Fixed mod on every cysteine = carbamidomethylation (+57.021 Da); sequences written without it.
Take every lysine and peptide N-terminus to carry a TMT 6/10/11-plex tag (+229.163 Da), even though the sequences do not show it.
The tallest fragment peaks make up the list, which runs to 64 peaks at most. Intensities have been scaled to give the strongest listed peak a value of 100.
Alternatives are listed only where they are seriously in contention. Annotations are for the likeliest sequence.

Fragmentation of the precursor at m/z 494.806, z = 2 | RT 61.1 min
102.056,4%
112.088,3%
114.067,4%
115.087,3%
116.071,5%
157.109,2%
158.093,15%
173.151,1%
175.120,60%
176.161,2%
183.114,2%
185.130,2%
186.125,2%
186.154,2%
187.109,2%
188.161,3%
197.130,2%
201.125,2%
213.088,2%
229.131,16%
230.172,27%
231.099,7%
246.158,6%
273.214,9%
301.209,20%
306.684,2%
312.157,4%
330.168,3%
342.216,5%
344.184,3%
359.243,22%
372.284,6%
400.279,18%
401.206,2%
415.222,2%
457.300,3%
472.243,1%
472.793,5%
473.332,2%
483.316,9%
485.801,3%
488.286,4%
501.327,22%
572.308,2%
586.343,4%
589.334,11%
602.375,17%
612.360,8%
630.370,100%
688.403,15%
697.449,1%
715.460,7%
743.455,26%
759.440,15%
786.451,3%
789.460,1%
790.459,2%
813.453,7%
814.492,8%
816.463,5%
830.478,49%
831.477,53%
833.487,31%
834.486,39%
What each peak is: y1 = 175.120, y2 = 246.158, y3 = 359.243, y4 = 488.286, y5 = 589.334, y6 = 688.403, b1 = 301.209, b2 = 400.279, b3 = 501.327, b4 = 630.370, b5 = 743.455, b6 = 814.492, y1-H2O = 157.109, y1-NH3 = 158.093, y2-NH3 = 229.131, y3-NH3 = 342.216, y5-NH3 = 572.308, b3-H2O = 483.316, b4-H2O = 612.360, a1 = 273.214, a2 = 372.284, a3 = 473.332, a4 = 602.375, a5 = 715.460, p-H2O²⁺ = 485.801, VT-H2O internal = 183.114, IA internal = 185.130, VT internal = 201.125, TE-H2O internal = 213.088, TE internal = 231.099, VTE-H2O internal = 312.157, VTE internal = 330.168, TEI internal = 344.184, TEIA internal = 415.222, E immonium = 102.056, R-NH3 immonium = 112.088, whole tag = 230.172
Shortlist: {"AVTEIAR": "confident"}
Mods: only the fixed ones | Formula: C40[13C]4H78N11[15N]O13 | Cleavages seen: 6 of 6 | Protein's organism: Desulfitobacterium hafniense | Residues the ladder does not order: none

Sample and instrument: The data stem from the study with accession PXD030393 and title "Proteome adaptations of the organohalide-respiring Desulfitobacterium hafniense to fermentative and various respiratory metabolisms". Source organism: Desulfitobacterium hafniense DCB-2. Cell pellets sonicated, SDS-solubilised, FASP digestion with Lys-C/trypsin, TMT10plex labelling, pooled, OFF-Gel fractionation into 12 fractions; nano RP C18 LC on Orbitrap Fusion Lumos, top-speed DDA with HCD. The sample: strain: DCB-2; material: cells; extract: OFF-Gel peptide fraction; fraction: 06. The digestion used trypsin. The peptide ions were fragmented by HCD; the mass spectrometer was Orbitrap Fusion Lumos.